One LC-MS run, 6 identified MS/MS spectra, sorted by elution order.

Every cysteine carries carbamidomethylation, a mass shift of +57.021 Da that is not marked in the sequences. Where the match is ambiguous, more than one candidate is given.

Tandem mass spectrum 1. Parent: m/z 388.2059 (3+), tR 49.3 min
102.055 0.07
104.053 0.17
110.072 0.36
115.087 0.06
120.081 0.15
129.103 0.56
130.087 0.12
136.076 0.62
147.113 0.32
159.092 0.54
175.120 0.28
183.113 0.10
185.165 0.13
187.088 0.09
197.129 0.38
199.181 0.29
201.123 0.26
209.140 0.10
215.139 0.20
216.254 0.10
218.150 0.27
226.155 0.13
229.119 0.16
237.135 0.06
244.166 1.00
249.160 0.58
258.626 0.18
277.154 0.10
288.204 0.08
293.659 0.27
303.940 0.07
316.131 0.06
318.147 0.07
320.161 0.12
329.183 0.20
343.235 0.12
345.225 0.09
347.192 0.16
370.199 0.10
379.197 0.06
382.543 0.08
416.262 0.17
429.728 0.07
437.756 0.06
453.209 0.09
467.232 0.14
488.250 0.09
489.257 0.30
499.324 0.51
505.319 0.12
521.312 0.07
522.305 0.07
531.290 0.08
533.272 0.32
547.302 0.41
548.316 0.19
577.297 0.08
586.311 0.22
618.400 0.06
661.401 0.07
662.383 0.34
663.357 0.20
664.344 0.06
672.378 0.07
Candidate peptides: {"KFETAPGAWR": "90%"}
Modifications: none
Matched intensity: 16%
Protein match: Ubiquitin-associated protein 2-like (Ubap2l, Q80X50)
Position in protein: 249-258
Peak annotations: 175.120 [y1], 489.257 [y4], 586.311 [y5], 293.659 [y5++], 577.297 [b5], 488.250 [b4-H2O], 102.055 [imm E], 120.081 [imm F], 159.092 [imm W]

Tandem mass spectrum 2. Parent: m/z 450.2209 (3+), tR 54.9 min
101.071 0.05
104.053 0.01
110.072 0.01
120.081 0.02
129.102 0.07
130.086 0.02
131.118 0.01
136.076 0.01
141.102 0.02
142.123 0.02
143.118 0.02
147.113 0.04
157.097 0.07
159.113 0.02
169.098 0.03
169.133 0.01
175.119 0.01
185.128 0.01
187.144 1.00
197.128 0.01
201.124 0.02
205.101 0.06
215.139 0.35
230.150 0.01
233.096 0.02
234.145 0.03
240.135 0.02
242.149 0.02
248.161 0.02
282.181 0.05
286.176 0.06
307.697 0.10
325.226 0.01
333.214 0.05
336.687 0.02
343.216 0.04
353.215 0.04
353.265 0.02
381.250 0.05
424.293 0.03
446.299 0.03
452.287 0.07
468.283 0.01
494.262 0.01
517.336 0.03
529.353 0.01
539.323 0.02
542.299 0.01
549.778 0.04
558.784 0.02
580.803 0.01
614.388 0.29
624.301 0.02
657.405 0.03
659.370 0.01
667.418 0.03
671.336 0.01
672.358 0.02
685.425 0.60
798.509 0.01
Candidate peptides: {"TMESTKEFFTK": "90%"}
Modifications: none
Matched intensity: 10%
Protein match: UDP-N-acetylhexosamine pyrophosphorylase (Uap1, Q91YN5)
Position in protein: 170-180
Peak annotations: 147.113 [y1], 248.161 [y2], 542.299 [y4], 671.336 [y5], 494.262 [y8++], 558.784 [y9++], 624.301 [y10++], 233.096 [b2], 129.102 [y1-H2O], 130.086 [y1-NH3], 230.150 [y2-H2O], 549.778 [y9-H2O++], 205.101 [a2], 104.053 [imm M], 120.081 [imm F]
Apparently also in the isolation window: TIAPALVSK (2+, m/z 450.28): 215.139 [b2], 234.145 [y2], 286.176 [b3], 333.214 [y3], 446.299 [y4], 517.336 [y5], 614.388 [y6], 685.425 [y7], 798.509 [y8]

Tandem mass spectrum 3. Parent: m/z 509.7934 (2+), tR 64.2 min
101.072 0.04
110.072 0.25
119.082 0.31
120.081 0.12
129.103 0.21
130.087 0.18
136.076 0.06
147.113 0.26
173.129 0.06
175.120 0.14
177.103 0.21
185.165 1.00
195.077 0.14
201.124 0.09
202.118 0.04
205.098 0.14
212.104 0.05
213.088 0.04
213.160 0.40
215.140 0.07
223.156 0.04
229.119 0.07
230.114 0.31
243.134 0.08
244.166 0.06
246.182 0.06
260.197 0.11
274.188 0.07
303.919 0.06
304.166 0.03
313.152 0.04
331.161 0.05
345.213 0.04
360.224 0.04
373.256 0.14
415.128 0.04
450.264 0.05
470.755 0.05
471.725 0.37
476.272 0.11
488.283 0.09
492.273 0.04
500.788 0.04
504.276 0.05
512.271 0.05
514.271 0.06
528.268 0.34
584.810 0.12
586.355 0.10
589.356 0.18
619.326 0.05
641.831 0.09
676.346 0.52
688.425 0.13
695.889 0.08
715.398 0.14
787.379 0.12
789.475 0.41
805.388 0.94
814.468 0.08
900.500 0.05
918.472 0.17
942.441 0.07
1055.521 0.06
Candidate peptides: {"TQTVLSELK": "99%"}
Modifications: none
Matched intensity: 24%
Protein match: Sarcolemmal membrane-associated protein (Slmap, Q3URD3)
Position in protein: 774-782
Peak annotations: 147.113 [y1], 260.197 [y2], 476.272 [y4], 589.356 [y5], 688.425 [y6], 789.475 [y7], 230.114 [b2], 331.161 [b3], 129.103 [y1-H2O], 130.087 [y1-NH3], 900.500 [y8-NH3], 450.264 [y8-H2O++], 212.104 [b2-H2O], 213.088 [b2-NH3], 313.152 [b3-H2O], 202.118 [a2], 500.788 [parent-H2O++], 101.072 [imm Q]
Apparently also in the isolation window: VLEGMDVVR (2+, m/z 509.27): 175.120 [y1], 213.160 [b2], 274.188 [y2], 373.256 [y3], 488.283 [y4], 619.326 [y5], 676.346 [y6], 805.388 [y7], 918.472 [y8]

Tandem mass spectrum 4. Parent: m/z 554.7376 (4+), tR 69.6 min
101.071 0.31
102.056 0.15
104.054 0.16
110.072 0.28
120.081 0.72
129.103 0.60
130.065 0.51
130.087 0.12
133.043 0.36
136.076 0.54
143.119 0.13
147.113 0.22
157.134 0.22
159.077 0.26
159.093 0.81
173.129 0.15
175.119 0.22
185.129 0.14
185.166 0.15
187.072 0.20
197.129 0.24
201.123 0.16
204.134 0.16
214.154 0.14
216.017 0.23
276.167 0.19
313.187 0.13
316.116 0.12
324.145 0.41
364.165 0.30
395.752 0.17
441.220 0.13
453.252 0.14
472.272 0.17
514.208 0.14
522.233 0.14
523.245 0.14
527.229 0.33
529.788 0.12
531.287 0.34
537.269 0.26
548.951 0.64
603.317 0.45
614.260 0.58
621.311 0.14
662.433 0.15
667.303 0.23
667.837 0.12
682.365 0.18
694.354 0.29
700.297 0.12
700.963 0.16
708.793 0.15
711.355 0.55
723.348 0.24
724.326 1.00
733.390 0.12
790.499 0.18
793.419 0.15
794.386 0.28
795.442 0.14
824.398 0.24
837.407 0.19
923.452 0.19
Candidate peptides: {"WHTGERPFMCNWSYCGK": "90%"}
Modifications: only the fixed ones
Matched intensity: 34%
Protein match: Transcription factor Sp1 (Sp1, O89090)
Position in protein: 650-666
Peak annotations: 147.113 [y1], 204.134 [y2], 364.165 [y3], 527.229 [y4], 614.260 [y5], 324.145 [b2], 129.103 [y1-H2O], 130.087 [y1-NH3], 102.056 [imm E], 104.054 [imm M], 110.072 [imm H], 120.081 [imm F], 133.043 [imm C(cam)], 136.076 [imm Y], 159.093 [imm W]
Apparently also in the isolation window: SKLTFSCLGGSDNFK (3+, m/z 554.27): 667.303 [y6], 724.326 [y7], 824.398 [b7], 837.407 [y8]

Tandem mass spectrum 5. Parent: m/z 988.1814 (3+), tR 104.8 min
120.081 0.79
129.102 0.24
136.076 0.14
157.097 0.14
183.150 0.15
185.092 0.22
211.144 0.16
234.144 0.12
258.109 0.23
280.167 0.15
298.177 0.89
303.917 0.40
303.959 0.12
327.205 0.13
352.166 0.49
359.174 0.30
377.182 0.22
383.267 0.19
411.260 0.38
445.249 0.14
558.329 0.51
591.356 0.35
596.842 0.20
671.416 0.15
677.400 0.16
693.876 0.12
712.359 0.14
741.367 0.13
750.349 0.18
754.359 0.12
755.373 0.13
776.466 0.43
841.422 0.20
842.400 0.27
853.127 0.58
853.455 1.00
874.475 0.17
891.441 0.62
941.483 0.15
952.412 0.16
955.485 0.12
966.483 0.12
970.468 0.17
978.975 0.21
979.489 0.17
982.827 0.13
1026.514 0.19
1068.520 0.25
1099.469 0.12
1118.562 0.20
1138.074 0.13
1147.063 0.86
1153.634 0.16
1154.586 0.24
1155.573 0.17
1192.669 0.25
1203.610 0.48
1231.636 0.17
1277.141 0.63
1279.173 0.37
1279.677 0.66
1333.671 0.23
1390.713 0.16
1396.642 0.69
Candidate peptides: {"SPIIFIGTGEHIDNFEPFKTQPFISK": "90%"}
Modifications: none
Matched intensity: 26%
Protein match: Signal recognition particle 54 kDa protein (Srp54c, Q8C1Y6)
Position in protein: 268-293
Peak annotations: 234.144 [y2], 591.356 [y5], 1192.669 [y10], 596.842 [y10++], 185.092 [b2], 298.177 [b3], 411.260 [b4], 558.329 [b5], 671.416 [b6], 129.102 [y1-H2O], 280.167 [b3-H2O], 157.097 [a2], 383.267 [a4], 445.249 [internal PFIS], 120.081 [imm F]

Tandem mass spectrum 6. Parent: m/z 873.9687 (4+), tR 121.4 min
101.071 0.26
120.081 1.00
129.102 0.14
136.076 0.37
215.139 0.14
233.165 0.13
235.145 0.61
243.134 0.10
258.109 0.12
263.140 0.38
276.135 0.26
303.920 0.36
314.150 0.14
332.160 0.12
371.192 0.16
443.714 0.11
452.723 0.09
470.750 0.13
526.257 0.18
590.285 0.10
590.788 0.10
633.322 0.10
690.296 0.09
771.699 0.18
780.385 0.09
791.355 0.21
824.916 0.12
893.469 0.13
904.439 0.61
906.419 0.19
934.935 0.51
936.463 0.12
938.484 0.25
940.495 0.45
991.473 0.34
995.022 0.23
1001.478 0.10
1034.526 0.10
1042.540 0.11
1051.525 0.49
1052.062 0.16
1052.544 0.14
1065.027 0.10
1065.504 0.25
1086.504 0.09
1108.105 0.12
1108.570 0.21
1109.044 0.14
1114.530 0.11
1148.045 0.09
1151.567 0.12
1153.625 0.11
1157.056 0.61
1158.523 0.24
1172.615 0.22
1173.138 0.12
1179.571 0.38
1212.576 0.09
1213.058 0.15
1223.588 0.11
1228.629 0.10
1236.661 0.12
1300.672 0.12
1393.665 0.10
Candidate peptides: {"YVLEQFLQQELLINITEHELVPEHVVMTK": "90%"}
Modifications: none
Matched intensity: 40%
Protein match: DNA-directed RNA polymerases I, II, and III subunit RPABC1 (Polr2e, Q80UW8)
Position in protein: 125-153
Peak annotations: 940.495 [y8], 470.750 [y8++], 824.916 [y14++], 938.484 [y16++], 995.022 [y17++], 1108.105 [y19++], 1172.615 [y20++], 1236.661 [y21++], 1300.672 [y22++], 263.140 [b2], 633.322 [b5], 780.385 [b6], 893.469 [b7], 129.102 [y1-H2O], 1042.540 [y18-H2O++], 235.145 [a2], 314.150 [internal VMT-H2O], 332.160 [internal VMT], 371.192 [internal LEQ], 101.071 [imm Q], 120.081 [imm F], 136.076 [imm Y]

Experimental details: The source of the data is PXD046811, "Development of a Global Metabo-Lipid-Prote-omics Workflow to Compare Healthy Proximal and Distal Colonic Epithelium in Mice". Material from Mus musculus was analysed. The protein sample was treated with trypsin for digestion. Peptides were fragmented with HCD and the spectra were recorded on Q Exactive HF-X.